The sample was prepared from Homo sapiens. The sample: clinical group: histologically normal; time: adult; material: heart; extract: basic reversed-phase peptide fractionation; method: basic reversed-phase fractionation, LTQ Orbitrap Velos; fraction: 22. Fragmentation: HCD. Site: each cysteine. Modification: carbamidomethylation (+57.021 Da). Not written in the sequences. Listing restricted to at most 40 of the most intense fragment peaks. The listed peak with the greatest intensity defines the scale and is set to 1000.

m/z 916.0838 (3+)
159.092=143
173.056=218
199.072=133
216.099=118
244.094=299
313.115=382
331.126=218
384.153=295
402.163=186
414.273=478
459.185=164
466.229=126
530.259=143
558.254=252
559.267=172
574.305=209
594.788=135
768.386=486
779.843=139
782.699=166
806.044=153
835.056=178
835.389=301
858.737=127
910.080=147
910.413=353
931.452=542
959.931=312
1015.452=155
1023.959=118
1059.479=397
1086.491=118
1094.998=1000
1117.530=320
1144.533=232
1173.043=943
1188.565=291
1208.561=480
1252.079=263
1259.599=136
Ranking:
- N[+0.9840]GASAGVAAQHSQCFAAWYGHCPGLK (0.99)
Mods: deamidation on N1 | Molecular formula: C119H172N36O36S2 | Mass error: +4.3 ppm | Protein: Pyruvate dehydrogenase E1 component subunit beta, mitochondrial (PDHB, P11177) | Residues: 148-173 | Species: Homo sapiens | Observed mass: 2745.230 Da | Order not fixed by the main ion series: N1-G2, H11-F15, G20-H21, P23-K26
What each peak is: W immonium = 159.09; b2+ = 173.06; a3+ = 216.10; b3+ = 244.09; b4-H2O+ = 313.12; b4+ = 331.13; b5-H2O+ = 384.15; b5+ = 402.16; y4+ = 414.27; b6+ = 459.19; y8++ = 466.23; a7+ = 530.26; b7+ = 558.25; y9++ = 559.27; y5+ = 574.31; y10++ = 594.79; y7+ = 768.39; b16++ = 779.84; y23+++ = 835.06; y23+++ isotope = 835.39; y24+++ = 858.74; precursor-H2O+++ = 910.08; precursor-NH3+++ = 910.41; y8+ = 931.45; y16++ = 959.93; y17-NH3++ = 1015.45; y17++ = 1023.96; y18++ = 1059.48; y19-NH3++ = 1086.49; y19++ = 1095.00; y9+ = 1117.53; y20++ = 1144.53; y21++ = 1173.04; y10+ = 1188.57; y22++ = 1208.56; y23++ = 1252.08; y11+ = 1259.60